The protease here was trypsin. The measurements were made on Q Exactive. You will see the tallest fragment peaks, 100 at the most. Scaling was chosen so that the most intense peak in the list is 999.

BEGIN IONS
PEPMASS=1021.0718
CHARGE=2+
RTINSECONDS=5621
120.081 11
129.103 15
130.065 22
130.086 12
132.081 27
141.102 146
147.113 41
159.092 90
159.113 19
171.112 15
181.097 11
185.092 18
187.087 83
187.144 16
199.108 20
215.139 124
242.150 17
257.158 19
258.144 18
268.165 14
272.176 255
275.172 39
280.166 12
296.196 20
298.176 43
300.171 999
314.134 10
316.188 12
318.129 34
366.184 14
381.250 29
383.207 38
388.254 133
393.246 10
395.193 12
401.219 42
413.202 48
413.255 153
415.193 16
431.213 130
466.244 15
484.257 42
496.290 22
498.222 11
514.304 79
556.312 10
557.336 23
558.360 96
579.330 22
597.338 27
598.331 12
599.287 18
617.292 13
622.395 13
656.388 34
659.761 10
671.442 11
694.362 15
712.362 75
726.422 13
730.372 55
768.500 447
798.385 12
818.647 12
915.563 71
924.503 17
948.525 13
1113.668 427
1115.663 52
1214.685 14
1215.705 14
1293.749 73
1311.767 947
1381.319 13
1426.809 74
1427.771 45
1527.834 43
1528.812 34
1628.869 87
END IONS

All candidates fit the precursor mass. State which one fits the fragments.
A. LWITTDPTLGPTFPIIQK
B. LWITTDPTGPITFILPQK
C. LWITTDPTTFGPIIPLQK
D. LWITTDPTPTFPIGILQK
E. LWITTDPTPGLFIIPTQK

(D)
Series b and y, matched ions: 14 for A, 13 for B, 14 for C, 18 for D and 13 for E.

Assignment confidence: firm
Annotated peaks:
120.081,Imm-F
129.103,y1-H2O
130.086,y1-NH3
147.113,y1
159.092,Imm-W
171.112,int IG
181.097,int PT-H2O
187.144,int IT-CO
199.108,int PT
215.139,int IT
242.150,int LQ
258.144,y2-NH3
268.165,int PIG
272.176,a2
275.172,y2
298.176,int ITT-H2O
300.171,b2
314.134,int TDP
316.188,int ITT
318.129,int TTD
381.250,int PIGI
383.207,int WIT-H2O
388.254,y3
401.219,int WIT
413.255,b3
431.213,int ITTD
496.290,b4-H2O
514.304,b4
556.312,int PTFPI
557.336,y10(2+)
558.360,y5
597.338,b5-H2O
622.395,int PIGILQ
656.388,y12(2+)
671.442,y6
712.362,b6-H2O
730.372,b6
768.500,y7
915.563,y8
1113.668,y10
1293.749,y12-H2O
1311.767,y12
1426.809,y13
1527.834,y14
1628.869,y15